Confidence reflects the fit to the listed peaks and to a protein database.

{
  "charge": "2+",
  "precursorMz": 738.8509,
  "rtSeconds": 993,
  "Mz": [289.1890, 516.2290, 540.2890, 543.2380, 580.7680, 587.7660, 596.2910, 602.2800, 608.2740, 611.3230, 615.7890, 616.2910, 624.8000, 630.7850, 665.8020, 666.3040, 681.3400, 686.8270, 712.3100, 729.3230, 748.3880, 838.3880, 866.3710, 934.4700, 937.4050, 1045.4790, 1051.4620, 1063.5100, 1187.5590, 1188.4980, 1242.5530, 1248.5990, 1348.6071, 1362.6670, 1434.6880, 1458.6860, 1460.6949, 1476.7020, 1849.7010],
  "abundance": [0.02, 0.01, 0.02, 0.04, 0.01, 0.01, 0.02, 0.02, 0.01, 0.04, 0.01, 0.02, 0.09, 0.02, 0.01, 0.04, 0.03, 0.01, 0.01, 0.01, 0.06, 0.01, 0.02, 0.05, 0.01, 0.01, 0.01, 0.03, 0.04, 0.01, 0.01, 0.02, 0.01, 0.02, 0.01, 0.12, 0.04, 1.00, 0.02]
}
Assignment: DLGQEWHANHAAK
ID confidence: 99%
Chemical formula: C64H93N21O20 | Monoisotopic mass: 1475.6906 Da | Precursor mass error: -2.3 ppm | Species: Flavobacterium johnsoniae | Neutral mass: 1475.687 Da
Annotated peaks: 289.1890 = y3, 540.2890 = y5, 543.2380 = b5, 587.7660 = y10-NH3^2, 596.2910 = y10^2, 611.3230 = y6, 615.7890 = y11-H2O^2, 616.2910 = y11-NH3^2, 624.8000 = y11^2, 665.8020 = b12^2, 681.3400 = y12^2, 729.3230 = b6, 748.3880 = y7, 838.3880 = a7, 866.3710 = b7, 934.4700 = y8, 937.4050 = b8, 1045.4790 = y9-H2O, 1051.4620 = b9, 1063.5100 = y9, 1188.4980 = b10, 1242.5530 = b11-NH3, 1248.5990 = y11, 1476.7020 = precursor

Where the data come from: The sample was obtained from Flavobacterium johnsoniae. The proteins underwent trypsin digestion. Tandem mass spectra were obtained on timsTOF Pro.